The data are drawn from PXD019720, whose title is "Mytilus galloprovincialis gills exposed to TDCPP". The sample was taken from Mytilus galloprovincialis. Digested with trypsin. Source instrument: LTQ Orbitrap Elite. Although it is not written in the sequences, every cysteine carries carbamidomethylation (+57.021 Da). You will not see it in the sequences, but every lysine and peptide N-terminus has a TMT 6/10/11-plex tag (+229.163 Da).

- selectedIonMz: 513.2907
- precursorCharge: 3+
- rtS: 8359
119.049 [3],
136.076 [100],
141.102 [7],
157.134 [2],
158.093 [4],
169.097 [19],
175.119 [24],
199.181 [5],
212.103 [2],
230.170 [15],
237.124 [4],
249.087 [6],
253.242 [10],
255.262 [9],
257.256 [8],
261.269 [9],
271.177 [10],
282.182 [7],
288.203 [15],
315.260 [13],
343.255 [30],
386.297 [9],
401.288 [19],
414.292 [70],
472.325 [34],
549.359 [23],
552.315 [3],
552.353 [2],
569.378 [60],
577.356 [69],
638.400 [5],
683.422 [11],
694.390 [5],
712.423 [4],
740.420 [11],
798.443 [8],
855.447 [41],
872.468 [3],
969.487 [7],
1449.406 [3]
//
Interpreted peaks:
m/z 175.119: y1
m/z 288.203: y2
m/z 401.288: y3
m/z 472.325: y4
m/z 569.378: y5
m/z 683.422: y6
m/z 798.443: y7
m/z 343.255: b1
m/z 414.292: b2
m/z 577.356: b3
m/z 740.420: b4
m/z 855.447: b5
m/z 969.487: b6
m/z 158.093: y1-NH3
m/z 271.177: y2-NH3
m/z 552.353: y5-NH3
m/z 315.260: a1
m/z 386.297: a2
m/z 549.359: a3
m/z 712.423: a4
m/z 141.102: internal PA-CO
m/z 169.097: internal PA
m/z 212.103: internal NP
m/z 282.182: internal PAI
m/z 136.076: imm(Y)
m/z 230.170: whole tag
Leading candidate: LAYYDNPAILR
Chance of being right: 99%
Formula: C69[13C]4H113N16[15N]O19; Monoisotopic mass: 1536.8503 Da; Precursor error: -0.0 ppm; Share of listed intensity explained: 89%; Backbone bonds with an ion: 10 of 10; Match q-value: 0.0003; Precursor neutral mass: 1536.850 Da